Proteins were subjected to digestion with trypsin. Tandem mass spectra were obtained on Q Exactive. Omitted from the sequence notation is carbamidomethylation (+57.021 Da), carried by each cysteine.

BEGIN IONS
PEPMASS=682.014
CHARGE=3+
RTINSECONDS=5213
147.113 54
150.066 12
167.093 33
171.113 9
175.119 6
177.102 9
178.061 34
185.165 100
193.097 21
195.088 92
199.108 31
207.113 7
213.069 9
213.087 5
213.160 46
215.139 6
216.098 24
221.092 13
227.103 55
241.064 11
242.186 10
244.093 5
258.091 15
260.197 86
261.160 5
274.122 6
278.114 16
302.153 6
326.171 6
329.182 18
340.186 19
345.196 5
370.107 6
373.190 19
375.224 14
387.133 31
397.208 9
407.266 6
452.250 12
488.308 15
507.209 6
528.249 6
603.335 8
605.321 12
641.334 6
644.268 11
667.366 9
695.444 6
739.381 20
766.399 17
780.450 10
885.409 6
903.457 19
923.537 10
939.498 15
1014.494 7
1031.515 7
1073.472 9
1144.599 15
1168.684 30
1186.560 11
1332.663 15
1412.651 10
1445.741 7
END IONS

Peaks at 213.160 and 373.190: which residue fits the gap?
Between the peaks lies a gap of 160.030, matching cysteine (C) with carbamidomethylation, for which the residue mass is 160.031.

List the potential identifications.
VLCPELGMLQHYDIN[Deamidated]LK (0.99)

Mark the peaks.
147.113 is y1 | 185.165 is a2 | 213.160 is b2 | 242.186 is y2-H2O | 260.197 is y2 | 302.153 is int. LGM | 340.186 is int. PEL | 345.196 is a3 | 373.190 is b3 | 375.224 is y3 | 387.133 is int. CPE | 397.208 is int. PELG | 488.308 is y4 | 507.209 is int. YDIN[Deamidated] | 528.249 is int. PELGM | 603.335 is y5 | 641.334 is int. PELGML | 766.399 is y6 | 903.457 is y7 | 1014.494 is y8-NH3 | 1031.515 is y8 | 1144.599 is y9 | 1332.663 is y11 | 1445.741 is y12

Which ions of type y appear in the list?
y1, y2, y3, y4, y5, y6, y7, y8, y9, y11 and y12.

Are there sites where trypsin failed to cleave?
No, none.

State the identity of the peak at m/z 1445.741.
m/z 1445.741 is labelled y12, which refers to the last 12 residues (LGMLQHYDINLK), charge 1+.

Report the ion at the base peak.
m/z 185.165 is assigned as a2, that is, the first 2 residues (VL), charge 1+, minus CO.